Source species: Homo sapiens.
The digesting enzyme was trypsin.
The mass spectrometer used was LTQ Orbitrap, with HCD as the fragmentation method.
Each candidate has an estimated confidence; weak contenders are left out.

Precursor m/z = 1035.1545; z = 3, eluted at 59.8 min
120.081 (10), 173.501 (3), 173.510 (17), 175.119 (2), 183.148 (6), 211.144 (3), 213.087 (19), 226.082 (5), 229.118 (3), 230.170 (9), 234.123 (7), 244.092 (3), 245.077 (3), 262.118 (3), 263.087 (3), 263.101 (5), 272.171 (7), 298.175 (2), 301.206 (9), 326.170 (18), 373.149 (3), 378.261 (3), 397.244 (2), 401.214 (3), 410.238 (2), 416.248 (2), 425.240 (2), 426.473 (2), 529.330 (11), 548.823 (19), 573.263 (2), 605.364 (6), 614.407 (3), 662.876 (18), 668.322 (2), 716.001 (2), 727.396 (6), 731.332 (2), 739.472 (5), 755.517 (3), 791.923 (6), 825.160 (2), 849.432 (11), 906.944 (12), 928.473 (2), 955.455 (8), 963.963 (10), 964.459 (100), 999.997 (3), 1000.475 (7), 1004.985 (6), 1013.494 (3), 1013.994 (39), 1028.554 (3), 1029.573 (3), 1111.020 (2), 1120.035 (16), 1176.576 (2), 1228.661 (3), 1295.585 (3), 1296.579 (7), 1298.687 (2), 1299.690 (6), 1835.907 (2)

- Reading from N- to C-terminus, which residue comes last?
  That is glutamate (E).

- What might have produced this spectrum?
  [+229.1629]-APK[+229.1629]PEDIDEEDDDVPDLVENFDE 99%

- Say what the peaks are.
  120.081 Imm-F, 213.087 int. PD, 226.082 int. EN-H2O, 229.118 int. DI, 230.170 whole tag, 234.123 int. NF-CO, 244.092 int. EN, 245.077 y2-H2O, 262.118 int. NF, 263.087 y2, 263.101 int. FD, 301.206 b1, 326.170 int. PDL, 378.261 b3²⁺, 425.240 int. VPDL, 548.823 b6²⁺, 605.364 b7²⁺, 662.876 b8²⁺, 668.322 int. PDLVEN, 727.396 b9²⁺, 755.517 b3, 791.923 b10²⁺, 849.432 b11²⁺, 906.944 b12²⁺, 955.455 b13-H2O²⁺, 964.459 b13²⁺, 1004.985 b14-H2O²⁺, 1013.994 b14²⁺, 1111.020 b16-H2O²⁺, 1120.035 b16²⁺, 1176.576 b17²⁺